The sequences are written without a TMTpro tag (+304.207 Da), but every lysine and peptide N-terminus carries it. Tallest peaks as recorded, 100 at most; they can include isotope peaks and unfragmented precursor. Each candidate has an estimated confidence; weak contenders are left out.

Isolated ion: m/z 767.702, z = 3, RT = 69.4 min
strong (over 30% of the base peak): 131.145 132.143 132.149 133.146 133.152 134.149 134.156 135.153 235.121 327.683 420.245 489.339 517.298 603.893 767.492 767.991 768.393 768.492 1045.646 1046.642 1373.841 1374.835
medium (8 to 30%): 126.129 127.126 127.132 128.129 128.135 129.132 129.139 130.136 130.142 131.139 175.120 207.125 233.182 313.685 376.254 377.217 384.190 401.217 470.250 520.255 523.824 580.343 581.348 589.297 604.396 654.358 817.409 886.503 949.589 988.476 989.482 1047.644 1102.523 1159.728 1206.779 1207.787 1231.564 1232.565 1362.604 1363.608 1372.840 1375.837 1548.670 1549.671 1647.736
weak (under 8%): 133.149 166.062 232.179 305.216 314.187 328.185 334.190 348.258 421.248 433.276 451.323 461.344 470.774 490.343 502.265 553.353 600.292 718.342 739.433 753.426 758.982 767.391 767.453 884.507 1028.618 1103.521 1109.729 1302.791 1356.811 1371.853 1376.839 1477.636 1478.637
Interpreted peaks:
m/z 175.12: y1 +R
m/z 401.22: y3 +PE
m/z 502.27: y4 +T
m/z 589.30: y5 +S
m/z 718.34: y6 +E
m/z 817.41: y7 +V
m/z 988.48: y9 +GN
m/z 1102.52: y10 +N
m/z 1231.56: y11 +E
m/z 1362.60: y12 +M
m/z 1477.64: y13 +D
m/z 1548.67: y14 +A
m/z 1647.74: y15 +V
m/z 420.25: b1 +D
m/z 517.30: b2 +P
m/z 654.36: b3 +H
m/z 327.68: b3^2
m/z 753.43: b4 +V
m/z 377.22: b4^2
m/z 470.25: b6^2 +AD
m/z 600.29: b8^2 +ME
m/z 384.19: y3-NH3
m/z 334.19: internal PHV
m/z 520.26: internal PHVAD
m/z 305.22: tag ion
m/z 126.13: tag reporter
m/z 127.13: tag reporter
m/z 127.13: tag reporter
m/z 128.13: tag reporter
m/z 128.14: tag reporter
m/z 129.13: tag reporter
m/z 129.14: tag reporter
m/z 130.14: tag reporter
m/z 130.14: tag reporter
m/z 131.14: tag reporter
m/z 131.15: tag reporter
m/z 132.14: tag reporter
m/z 132.15: tag reporter
m/z 133.15: tag reporter
m/z 133.15: tag reporter
m/z 133.15: tag reporter
m/z 134.15: tag reporter
m/z 134.16: tag reporter
m/z 135.15: tag reporter
m/z 328.19: b3^2 isotope
m/z 421.25: b1 isotope
m/z 989.48: y9 isotope
m/z 1103.52: y10 isotope
m/z 1232.57: y11 isotope
m/z 1363.61: y12 isotope
m/z 1478.64: y13 isotope
m/z 1549.67: y14 isotope
Top candidate: DPHVADMENGNVESTPER - confident
Modified residues: only the fixed ones; Elemental formula: C88[13C]7H150N26[15N]2O36S; Share of listed intensity explained: 55%; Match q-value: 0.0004; Source protein: A-kinase anchor protein 6 (Akap6, Q2VEB4); Protein positions: 1885-1902; Residues whose order the peaks leave open: G10-N11, P16-E17

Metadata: Sampled organism(s): Mus musculus. Experimental condition: run type: fraction series; material: hippocampus; fraction: 7. Protease: trypsin. Instrument = Orbitrap Exploris 480; fragmentation = HCD.